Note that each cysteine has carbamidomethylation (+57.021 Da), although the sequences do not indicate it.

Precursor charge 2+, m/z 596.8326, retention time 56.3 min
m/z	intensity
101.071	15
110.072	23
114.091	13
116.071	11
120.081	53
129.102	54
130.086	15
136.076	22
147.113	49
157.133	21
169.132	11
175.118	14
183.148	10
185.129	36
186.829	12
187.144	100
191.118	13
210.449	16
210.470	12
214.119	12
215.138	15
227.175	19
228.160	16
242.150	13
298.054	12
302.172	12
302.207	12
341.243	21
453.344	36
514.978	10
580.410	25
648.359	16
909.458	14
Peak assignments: 120.081 immonium F, 129.102 y1-H2O, 130.086 y1-NH3, 147.113 y1, 157.133 a2, 185.129 b2, 648.359 y6, 909.458 y8
Candidates, best first:
1. LAVNFGTEITK, probability 90%
Modifications: none; Theoretical neutral mass: 1191.6499 Da; Mass error: +0.6 ppm; Share of listed intensity explained: 35%; Cleavages seen: 4 of 10; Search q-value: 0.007; From protein: Transaldolase (PTTT1_LOCUS7228, A0A8J9X1Q8); Precursor neutral mass: 1191.651 Da; Order not fixed by the main ion series: L1-A2, N4-F5, G6-T10

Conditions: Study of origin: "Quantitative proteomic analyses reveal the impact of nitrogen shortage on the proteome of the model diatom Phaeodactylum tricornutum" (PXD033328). Taxonomy: Phaeodactylum tricornutum. Conditions of this sample: strain: Pt1 CCMP2561; material: cells; time: 7 days. Cleaved with trypsin. Acquisition details: instrument Q Exactive HF, fragmentation HCD.